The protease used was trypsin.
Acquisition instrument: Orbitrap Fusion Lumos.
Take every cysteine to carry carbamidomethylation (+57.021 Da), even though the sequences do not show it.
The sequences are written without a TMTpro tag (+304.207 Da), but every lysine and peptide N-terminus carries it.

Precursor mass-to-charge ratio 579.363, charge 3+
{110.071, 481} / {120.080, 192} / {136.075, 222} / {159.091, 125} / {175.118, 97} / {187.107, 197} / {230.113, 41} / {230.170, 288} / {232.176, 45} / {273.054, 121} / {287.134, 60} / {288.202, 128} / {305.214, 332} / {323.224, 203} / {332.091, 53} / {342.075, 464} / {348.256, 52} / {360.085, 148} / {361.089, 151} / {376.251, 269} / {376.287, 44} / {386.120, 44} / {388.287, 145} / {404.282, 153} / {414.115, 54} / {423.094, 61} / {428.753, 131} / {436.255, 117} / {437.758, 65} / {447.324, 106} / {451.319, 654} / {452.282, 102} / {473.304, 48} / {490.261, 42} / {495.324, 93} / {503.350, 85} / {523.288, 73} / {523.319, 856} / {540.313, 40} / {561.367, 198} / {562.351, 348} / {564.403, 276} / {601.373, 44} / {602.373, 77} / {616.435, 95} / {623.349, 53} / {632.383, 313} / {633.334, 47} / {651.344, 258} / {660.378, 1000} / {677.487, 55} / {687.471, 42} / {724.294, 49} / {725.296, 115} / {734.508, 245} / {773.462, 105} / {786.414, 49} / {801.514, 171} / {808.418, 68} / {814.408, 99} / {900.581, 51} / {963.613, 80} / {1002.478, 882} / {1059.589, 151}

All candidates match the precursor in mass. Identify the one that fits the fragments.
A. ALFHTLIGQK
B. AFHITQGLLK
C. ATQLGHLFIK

AFHITQGLLK, option B. b and y ions matched: 5 for A, 11 for B and 3 for C.

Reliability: secure
What each peak is:
- 451.319: y1 +K
- 564.403: y2 +L
- 677.487: y3 +L
- 734.508: y4 +G
- 963.613: y6 +TQ
- 376.251: b1 +A
- 523.319: b2 +F
- 660.378: b3 +H
- 773.462: b4 +I
- 437.758: b5^2 +T
- 1059.589: b7 +QG
- 473.304: y6-H2O^2
- 428.753: b5-H2O^2
- 348.256: a1
- 495.324: a2
- 632.383: a3
- 230.113: TQ internal
- 287.134: TQG internal
- 110.071: immonium H
- 120.080: immonium F
- 305.214: tag ion